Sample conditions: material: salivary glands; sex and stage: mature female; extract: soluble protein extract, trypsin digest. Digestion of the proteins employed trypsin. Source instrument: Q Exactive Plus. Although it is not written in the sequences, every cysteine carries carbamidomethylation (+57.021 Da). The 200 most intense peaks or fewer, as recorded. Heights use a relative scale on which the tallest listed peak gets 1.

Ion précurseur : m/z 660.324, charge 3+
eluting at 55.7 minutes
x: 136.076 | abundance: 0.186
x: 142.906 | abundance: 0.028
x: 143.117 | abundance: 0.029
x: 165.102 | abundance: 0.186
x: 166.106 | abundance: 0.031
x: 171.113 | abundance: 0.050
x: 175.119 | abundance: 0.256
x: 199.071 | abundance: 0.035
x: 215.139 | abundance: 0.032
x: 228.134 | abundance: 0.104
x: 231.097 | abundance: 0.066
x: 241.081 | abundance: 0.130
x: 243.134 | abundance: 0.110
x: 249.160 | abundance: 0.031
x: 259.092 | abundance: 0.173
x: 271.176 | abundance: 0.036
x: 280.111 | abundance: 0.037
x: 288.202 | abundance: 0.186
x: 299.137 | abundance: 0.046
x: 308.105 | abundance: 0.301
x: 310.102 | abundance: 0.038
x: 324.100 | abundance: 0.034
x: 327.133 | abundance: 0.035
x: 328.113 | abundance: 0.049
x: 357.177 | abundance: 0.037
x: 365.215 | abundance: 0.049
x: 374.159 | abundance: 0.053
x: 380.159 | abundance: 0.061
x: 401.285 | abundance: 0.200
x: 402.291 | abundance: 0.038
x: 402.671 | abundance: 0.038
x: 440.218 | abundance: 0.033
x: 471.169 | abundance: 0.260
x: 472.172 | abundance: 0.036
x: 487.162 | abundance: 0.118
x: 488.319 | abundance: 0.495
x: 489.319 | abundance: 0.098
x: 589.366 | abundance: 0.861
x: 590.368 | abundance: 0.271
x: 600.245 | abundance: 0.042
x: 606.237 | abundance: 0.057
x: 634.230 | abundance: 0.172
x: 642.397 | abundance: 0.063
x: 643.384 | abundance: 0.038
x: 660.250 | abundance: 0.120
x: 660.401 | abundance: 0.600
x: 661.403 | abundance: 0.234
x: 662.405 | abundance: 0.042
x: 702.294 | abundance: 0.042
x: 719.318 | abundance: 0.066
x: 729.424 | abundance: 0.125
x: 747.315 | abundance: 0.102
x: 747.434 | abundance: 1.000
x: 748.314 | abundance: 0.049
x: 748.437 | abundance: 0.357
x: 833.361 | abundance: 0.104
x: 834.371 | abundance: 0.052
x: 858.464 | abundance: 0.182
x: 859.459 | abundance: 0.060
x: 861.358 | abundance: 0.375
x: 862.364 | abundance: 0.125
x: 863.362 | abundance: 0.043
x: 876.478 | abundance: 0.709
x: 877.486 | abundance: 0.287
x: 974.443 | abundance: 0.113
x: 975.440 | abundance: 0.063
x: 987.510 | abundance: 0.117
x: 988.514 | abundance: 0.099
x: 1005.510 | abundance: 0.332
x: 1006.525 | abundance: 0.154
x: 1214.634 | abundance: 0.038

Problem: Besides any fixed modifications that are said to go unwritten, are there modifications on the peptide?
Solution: No modification to report.

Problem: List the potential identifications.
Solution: FCYYLGGLEESATSILR (prob. 99%)

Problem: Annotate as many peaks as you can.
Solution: 175.119 = y(1), 288.202 = y(2), 401.285 = y(3), 488.319 = y(4), 589.366 = y(5), 747.434 = y(7), 876.478 = y(8), 1005.510 = y(9), 308.105 = b(2), 471.169 = b(3), 634.230 = b(4), 747.315 = b(5), 861.358 = b(7), 974.443 = b(8), 271.176 = y(2)-NH3, 642.397 = y(6)-H2O, 729.424 = y(7)-H2O, 365.215 = y(7)-H2O²⁺, 858.464 = y(8)-H2O, 987.510 = y(9)-H2O, 1214.634 = y(12)-H2O, 280.111 = a(2), 606.237 = a(4), 719.318 = a(5), 833.361 = a(7), 143.117 = internal LG-CO, 171.113 = internal LG, 215.139 = internal LE-CO, 228.134 = internal LGG, 231.097 = internal EE-CO, 241.081 = internal EE-H2O, 243.134 = internal LE, 259.092 = internal EE, 299.137 = internal YY-CO, 324.100 = internal CY, 327.133 = internal YY, 357.177 = internal GGLE, 440.218 = internal YYL, 487.162 = internal CYY, 600.245 = internal CYYL, 136.076 = imm(Y), 402.291 = y(3) isotope, 472.172 = b(3) isotope, 489.319 = y(4) isotope, 590.368 = y(5) isotope, 748.314 = b(5) isotope, 748.437 = y(7) isotope, 834.371 = a(7) isotope, 859.459 = y(8)-H2O isotope, 862.364 = b(7) isotope, 863.362 = b(7) 2nd isotope, 877.486 = y(8) isotope, 975.440 = b(8) isotope, 988.514 = y(9)-H2O isotope

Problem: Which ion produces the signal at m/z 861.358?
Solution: m/z 861.358 is b(7): the first 7 residues (FCYYLGG), charge 1+.

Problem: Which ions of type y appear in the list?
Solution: y1, y2, y3, y4, y5, y7, y8 and y9.